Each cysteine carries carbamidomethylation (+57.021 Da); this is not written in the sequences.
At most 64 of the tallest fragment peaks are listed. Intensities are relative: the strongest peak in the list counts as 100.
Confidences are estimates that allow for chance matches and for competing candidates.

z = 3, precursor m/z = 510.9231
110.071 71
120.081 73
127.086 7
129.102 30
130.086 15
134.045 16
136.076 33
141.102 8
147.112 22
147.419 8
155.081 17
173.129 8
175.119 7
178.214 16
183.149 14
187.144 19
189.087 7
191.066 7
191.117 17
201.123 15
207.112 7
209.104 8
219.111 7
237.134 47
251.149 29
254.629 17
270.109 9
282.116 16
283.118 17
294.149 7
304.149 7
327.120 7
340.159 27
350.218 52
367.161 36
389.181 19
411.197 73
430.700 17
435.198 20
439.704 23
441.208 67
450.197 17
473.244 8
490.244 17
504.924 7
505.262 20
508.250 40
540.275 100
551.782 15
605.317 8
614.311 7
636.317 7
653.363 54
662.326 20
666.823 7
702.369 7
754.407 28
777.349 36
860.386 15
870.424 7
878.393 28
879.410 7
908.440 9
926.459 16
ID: TTHAPPGDTLVHLGD
ID confidence: almost certain
Chemical formula: C66H103N19O23
Calculated monoisotopic mass: 1529.7474 Da
Precursor error: +0.0 ppm
Explained intensity: 68%
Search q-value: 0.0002
Termini: one end was not made by the enzyme
Fragment annotation: 110.071 imm(H), 127.086 internal-PG-CO, 134.045 y(1), 155.081 internal-PG, 191.066 y(2), 209.104 internal-HA, 237.134 internal-VH, 251.149 internal-HL, 254.629 b(5)++, 270.109 internal-PGD, 294.149 b(6)-H2O++, 304.149 y(3), 340.159 b(3), 350.218 internal-LVH, 367.161 internal-PPGD, 389.181 b(8)++, 411.197 b(4), 430.700 b(9)-H2O++, 439.704 b(9)++, 441.208 y(4), 490.244 b(5)-H2O, 504.924 precursor-H2O+++, 508.250 b(5), 540.275 y(5), 551.782 y(11)-H2O++, 614.311 b(12)++, 653.363 y(6), 662.326 b(7), 754.407 y(7), 777.349 b(8), 860.386 b(9)-H2O, 878.393 b(9), 879.410 b(9) 13C, 908.440 y(9)-H2O, 926.459 y(9)

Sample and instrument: The sample: run type: standard; material: synthetic tryptic peptide pool. Instrument: Orbitrap Fusion ETD (fragmentation by HCD). Source: synthetic peptides.